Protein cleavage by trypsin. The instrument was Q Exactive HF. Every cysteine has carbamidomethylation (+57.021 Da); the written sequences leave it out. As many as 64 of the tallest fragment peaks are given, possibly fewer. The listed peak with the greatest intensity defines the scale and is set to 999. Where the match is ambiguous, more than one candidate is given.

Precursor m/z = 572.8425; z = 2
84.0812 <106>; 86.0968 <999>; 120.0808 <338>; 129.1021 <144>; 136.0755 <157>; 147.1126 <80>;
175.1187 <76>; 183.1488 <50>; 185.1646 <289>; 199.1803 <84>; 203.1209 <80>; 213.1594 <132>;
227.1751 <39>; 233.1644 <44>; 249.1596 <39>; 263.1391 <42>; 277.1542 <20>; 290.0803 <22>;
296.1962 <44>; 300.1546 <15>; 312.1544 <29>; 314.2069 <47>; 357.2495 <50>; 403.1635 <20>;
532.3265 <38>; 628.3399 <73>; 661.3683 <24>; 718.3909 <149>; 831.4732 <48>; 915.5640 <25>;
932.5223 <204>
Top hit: IVTLGEIMLR (99%)
Error: +1.6 ppm | Share of listed intensity explained: 59% | Bond coverage: 6 of 9 | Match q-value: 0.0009
Marked peaks: 86.0968 is imm. L/I, 185.1646 is a2+, 932.5223 is y8+, 718.3909 is y6+, 213.1594 is b2+, 175.1187 is y1+, 831.4732 is y7+, 314.2069 is b3+, 296.1962 is b3-H2O+, 532.3265 is y4+, 661.3683 is y5+, 300.1546 is int(LGE)